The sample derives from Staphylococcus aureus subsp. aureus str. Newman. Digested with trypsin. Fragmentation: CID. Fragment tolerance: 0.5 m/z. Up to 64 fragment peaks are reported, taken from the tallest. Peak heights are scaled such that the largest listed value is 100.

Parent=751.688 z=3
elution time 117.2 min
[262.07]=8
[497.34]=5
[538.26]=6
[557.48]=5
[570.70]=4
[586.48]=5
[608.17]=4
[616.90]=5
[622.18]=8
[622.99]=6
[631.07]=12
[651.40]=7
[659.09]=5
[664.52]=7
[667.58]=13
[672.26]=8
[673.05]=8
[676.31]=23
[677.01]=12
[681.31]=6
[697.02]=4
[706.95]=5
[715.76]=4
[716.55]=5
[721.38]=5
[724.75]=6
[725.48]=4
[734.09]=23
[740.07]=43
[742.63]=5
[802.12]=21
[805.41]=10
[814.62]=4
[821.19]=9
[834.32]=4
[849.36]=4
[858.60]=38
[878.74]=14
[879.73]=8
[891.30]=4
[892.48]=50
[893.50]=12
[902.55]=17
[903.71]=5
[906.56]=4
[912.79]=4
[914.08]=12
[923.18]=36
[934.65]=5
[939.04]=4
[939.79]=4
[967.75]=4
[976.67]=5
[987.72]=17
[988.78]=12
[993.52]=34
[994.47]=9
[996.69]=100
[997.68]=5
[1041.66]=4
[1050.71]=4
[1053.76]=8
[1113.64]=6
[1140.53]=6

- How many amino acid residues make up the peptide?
  18 residues long.

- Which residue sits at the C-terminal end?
  Lysine, written K.

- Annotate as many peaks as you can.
  805.41 y6, 892.48 y7 +S, 993.52 y8 +T, 497.34 y8++, 1140.53 y9 +F, 734.09 y12++ +DPN, 802.12 y13++ +K[+8.0142], 858.60 y14++ +L, 923.18 y15++ +E, 996.69 y16++ +F, 1053.76 y17++ +N, 262.07 b2 +FN, 538.26 b4 +FE, 651.40 b5 +L, 902.55 b7 +K[+8.0142]D, 1113.64 b9 +PN, 557.48 b9++, 631.07 b10++ +F, 681.31 b11++ +T, 976.67 b16++, 667.58 y11-H2O++, 914.08 y15-H2O++, 987.72 y16-H2O++, 676.31 y5 or y11++, 893.50 y7 isotope, 903.71 b7 isotope, 994.47 y8 isotope

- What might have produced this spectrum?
  FNFELK[+8.0142]DPNFTSEENMFK[+8.0142]
Posterior probability: 99%
Other candidates: none

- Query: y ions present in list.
  y6, y7, y8, y9, y12, y13, y14, y15, y16 and y17.

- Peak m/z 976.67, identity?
  The peak at m/z 976.67 belongs to b16++, i.e. the first 16 residues (FNFELKDPNFTSEENM), charge 2+.

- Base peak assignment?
  The identity of the m/z 996.69 peak is y16++: the last 16 residues (FELKDPNFTSEENMFK), charge 2+.